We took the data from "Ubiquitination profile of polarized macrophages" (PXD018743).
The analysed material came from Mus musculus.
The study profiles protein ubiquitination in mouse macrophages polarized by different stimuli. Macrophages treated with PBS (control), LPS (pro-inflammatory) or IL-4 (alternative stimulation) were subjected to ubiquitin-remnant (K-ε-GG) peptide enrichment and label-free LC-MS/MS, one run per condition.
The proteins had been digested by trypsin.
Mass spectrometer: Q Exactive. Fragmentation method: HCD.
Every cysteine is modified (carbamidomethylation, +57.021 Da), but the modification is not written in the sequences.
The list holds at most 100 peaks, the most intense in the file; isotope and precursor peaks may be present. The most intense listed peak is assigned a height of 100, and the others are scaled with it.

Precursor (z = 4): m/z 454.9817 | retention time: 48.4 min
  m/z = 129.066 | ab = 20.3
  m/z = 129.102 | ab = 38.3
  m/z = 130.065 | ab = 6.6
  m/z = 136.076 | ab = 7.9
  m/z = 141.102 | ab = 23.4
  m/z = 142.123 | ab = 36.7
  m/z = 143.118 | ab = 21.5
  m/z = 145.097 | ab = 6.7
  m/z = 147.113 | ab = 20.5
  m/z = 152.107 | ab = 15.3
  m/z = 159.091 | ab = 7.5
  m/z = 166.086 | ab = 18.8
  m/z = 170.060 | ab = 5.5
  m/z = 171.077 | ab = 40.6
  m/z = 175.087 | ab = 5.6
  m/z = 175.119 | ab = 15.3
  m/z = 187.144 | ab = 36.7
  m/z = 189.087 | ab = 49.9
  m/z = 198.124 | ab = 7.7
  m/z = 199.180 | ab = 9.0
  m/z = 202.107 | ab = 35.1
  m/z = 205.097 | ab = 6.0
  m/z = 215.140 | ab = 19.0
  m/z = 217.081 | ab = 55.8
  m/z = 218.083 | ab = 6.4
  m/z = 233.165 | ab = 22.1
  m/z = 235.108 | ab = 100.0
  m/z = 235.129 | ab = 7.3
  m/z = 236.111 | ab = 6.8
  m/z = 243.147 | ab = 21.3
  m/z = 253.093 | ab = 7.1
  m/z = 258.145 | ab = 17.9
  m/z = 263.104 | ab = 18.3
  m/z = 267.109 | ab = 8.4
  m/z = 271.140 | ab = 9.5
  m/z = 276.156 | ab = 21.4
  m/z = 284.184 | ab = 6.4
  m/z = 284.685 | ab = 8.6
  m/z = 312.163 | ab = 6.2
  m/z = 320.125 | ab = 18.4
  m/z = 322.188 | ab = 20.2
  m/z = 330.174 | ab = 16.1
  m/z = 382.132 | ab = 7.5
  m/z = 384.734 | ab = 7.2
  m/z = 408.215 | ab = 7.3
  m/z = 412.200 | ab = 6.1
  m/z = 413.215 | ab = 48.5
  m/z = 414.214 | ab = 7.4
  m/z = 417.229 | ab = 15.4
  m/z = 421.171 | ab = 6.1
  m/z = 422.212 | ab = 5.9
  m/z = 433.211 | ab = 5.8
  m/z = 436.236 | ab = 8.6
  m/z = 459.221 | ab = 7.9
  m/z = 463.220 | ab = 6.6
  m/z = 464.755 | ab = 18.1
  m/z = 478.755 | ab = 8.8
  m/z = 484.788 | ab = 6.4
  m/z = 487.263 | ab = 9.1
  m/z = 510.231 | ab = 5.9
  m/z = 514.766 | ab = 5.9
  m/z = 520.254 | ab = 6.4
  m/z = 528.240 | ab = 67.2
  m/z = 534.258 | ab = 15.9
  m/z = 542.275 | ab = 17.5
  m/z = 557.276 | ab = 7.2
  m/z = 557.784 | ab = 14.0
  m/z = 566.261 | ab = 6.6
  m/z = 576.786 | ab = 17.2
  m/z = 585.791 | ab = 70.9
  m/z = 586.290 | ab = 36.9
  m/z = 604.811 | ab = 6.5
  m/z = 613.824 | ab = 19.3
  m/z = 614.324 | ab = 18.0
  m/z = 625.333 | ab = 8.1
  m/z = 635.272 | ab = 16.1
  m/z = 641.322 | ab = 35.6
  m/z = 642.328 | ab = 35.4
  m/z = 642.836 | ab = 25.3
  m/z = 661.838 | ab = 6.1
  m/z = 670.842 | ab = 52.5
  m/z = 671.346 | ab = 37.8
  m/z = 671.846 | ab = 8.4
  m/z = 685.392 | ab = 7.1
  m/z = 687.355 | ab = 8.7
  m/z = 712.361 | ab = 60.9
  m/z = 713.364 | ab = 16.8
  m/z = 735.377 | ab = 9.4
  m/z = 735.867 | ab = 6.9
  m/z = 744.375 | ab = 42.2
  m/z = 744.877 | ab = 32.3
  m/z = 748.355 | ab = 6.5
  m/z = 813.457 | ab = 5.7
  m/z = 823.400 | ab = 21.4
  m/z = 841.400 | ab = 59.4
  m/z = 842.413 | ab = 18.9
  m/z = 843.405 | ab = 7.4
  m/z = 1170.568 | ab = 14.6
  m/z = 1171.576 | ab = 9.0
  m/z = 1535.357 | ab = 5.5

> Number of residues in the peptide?
Length: 15 residues.

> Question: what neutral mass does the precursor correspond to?
Multiplying (m/z − 1.00728) by 4 gives a neutral mass of 1815.898 Da.

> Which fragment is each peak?
147.113 -> y1, 276.156 -> y2, 413.215 -> y3, 528.240 -> y4, 641.322 -> y5, 712.361 -> y6, 841.400 -> y7, 542.275 -> y8++, 1170.568 -> y9, 585.791 -> y9++, 670.842 -> y11++, 744.375 -> y12++, 215.140 -> b2, 534.258 -> b5, 129.102 -> y1-H2O, 258.145 -> y2-H2O, 510.231 -> y4-H2O, 312.163 -> y5-H2O++, 823.400 -> y7-H2O, 412.200 -> y7-H2O++, 576.786 -> y9-H2O++, 661.838 -> y11-H2O++, 735.377 -> y12-H2O++, 735.867 -> y12-NH3++, 843.405 -> y14-H2O++, 459.221 -> b4-H2O, 187.144 -> a2, 189.087 -> internal TD-CO, 205.097 -> internal FG, 217.081 -> internal TD, 235.108 -> internal DF-CO, 253.093 -> internal DH, 263.104 -> internal DF, 267.109 -> internal HE, 320.125 -> internal DFG, 330.174 -> internal SK[GG], 382.132 -> internal DHE, 421.171 -> internal TDFG, 218.083 -> internal TD iso1, 236.111 -> internal DF-CO iso1, 414.214 -> y3 iso1, 586.290 -> y9++ iso1, 671.346 -> y11++ iso1, 671.846 -> y11++ iso2, 713.364 -> y6 iso1, 744.877 -> y12++ iso1, 1171.576 -> y9 iso1

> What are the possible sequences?
1. LTDFGLSK[GG]EAIDHEK (confident)

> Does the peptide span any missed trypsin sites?
There are none.